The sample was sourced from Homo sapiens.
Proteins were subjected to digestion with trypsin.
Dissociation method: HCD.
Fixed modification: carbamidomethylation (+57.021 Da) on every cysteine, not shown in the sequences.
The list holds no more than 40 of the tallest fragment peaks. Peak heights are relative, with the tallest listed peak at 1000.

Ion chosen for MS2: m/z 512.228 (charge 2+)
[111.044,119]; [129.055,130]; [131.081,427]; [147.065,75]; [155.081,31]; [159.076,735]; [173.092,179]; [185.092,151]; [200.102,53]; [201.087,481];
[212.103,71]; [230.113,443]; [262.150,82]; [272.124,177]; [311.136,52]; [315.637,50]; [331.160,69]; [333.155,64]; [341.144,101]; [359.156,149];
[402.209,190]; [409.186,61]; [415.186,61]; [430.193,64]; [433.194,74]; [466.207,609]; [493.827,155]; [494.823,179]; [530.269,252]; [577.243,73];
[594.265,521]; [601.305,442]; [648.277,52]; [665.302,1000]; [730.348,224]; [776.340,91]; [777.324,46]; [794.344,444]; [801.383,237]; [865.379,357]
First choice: SAAEAQGM[Oxidation]SR
Probability: 99%
Modifications: oxidation on M8 | Molecular formula: C38H66N14O17S | Explained intensity: 89% | Cleavages seen: 7 of 9 | Protein: Complexin-3 (CPLX3, Q8WVH0) | Organism: Homo sapiens | Neutral mass: 1022.441 Da | Stretches of unproven order: S1-A2, S9-R10
Fragment assignments: 131.08: a2+, 159.08: b2+, 173.09: int(AE-CO), 200.10: int(AQ), 201.09: int(AE), 212.10: b3-H2O+, 230.11: b3+, 262.15: y2+, 272.12: int(AAE), 331.16: a4+, 333.16: y6++, 341.14: b4-H2O+, 359.16: b4+, 402.21: y4-CH4SO+, 409.19: y3+, 430.19: b5+, 433.19: y8++, 466.21: y4+, 530.27: y5-CH4SO+, 577.24: y5-NH3+, 594.27: y5+, 601.31: y6-CH4SO+, 648.28: y6-NH3+, 665.30: y6+, 730.35: y7-CH4SO+, 776.34: y7-H2O+, 777.32: y7-NH3+, 794.34: y7+, 801.38: y8-CH4SO+, 865.38: y8+